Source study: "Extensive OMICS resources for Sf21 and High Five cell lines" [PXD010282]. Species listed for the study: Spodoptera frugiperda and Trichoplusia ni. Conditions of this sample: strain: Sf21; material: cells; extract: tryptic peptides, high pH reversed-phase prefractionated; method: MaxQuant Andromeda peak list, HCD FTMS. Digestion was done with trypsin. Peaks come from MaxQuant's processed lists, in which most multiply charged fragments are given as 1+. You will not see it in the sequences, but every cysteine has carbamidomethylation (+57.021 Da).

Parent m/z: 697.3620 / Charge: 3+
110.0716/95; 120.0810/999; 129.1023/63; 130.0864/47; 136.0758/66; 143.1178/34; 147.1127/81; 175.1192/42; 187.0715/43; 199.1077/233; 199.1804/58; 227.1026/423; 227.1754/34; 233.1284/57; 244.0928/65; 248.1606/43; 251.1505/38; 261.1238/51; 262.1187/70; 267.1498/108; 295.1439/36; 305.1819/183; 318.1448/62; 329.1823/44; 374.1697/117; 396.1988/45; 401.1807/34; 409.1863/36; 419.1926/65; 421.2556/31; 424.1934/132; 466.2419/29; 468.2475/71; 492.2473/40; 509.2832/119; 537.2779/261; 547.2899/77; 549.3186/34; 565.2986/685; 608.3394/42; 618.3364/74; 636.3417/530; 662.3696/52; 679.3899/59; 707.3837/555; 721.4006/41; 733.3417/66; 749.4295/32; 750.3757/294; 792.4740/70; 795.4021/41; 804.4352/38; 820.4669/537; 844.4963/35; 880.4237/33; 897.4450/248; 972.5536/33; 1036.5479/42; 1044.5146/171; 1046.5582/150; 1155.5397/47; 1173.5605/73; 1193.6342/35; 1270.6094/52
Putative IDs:
1. ASGAHLVALPEFFNAPYGTK: 0.99
Mods: none
Chemical formula: C98H144N24O27
Error: +0.4 ppm
Intensity explained: 89%
Bond coverage: 14 of 19
Protein match: omega-amidase (LOC118274306, A0A9R0DC94)
Residues: 68-87
Neutral mass: 2089.064 Da
Residues the ladder does not order: A1-H5, N14-A15
Peak assignments:
147.1127: y1
248.1606: y2
305.1819: y3
468.2475: y4
565.2986: y5
750.3757: y7
897.4450: y8
1044.5146: y9
1173.5605: y10
1270.6094: y11
424.1934: b5
537.2779: b6
636.3417: b7
707.3837: b8
820.4669: b9
1046.5582: b11
1193.6342: b12
129.1023: y1-H2O
130.0864: y1-NH3
547.2899: y5-H2O
880.4237: y8-NH3
1155.5397: y10-H2O
618.3364: b7-H2O
396.1988: a5
509.2832: a6
679.3899: a8
792.4740: a9
199.1077: int PE-CO
227.1026: int PE
233.1284: int PY-CO
251.1505: int HL
261.1238: int PY
262.1187: int FN
267.1498: int FF-CO
295.1439: int FF
318.1448: int PYG
374.1697: int PEF
409.1863: int FFN
419.1926: int PYGT
421.2556: int AHLV
110.0716: immonium H
120.0810: immonium F
136.0758: immonium Y